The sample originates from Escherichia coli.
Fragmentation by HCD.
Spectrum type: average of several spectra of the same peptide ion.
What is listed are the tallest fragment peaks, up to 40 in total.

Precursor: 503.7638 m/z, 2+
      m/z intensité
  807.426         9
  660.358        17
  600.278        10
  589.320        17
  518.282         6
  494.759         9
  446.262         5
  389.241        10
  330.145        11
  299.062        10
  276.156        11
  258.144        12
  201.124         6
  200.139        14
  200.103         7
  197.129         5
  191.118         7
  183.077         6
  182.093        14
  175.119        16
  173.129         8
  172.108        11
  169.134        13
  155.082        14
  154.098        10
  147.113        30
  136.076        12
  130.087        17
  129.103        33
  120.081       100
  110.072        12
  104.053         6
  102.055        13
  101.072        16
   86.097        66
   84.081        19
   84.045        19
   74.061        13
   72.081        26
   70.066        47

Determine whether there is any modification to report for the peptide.
Negative.

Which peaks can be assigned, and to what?
| m/z | ion |
|---|---|
| 147.113 | y1 +K |
| 276.156 | y2 +E |
| 389.241 | y3 +L |
| 518.282 | y4 +E |
| 589.320 | y5 +A |
| 660.358 | y6 +A |
| 807.426 | y7 +F |
| 200.103 | b2 +QA |
| 129.103 | y1-H2O |
| 130.087 | y1-NH3 |
| 258.144 | y2-H2O |
| 182.093 | b2-H2O |
| 183.077 | b2-NH3 |
| 330.145 | b3-NH3 |
| 600.278 | b6-H2O |
| 101.072 | a1 |
| 172.108 | a2 |
| 494.759 | prec-H2O++ |
| 84.045 | imm E-H2O |
| 84.081 | imm K-NH3 |
| 86.097 | imm L/I |
| 102.055 | imm E |
| 120.081 | imm F |

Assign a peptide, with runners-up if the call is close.
1. QAFAAELEK	very high, 99%

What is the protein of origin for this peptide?
UPF0178 protein YaiI (yaiI, P0A8D3), residues 134 to 142.

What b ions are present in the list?
b2.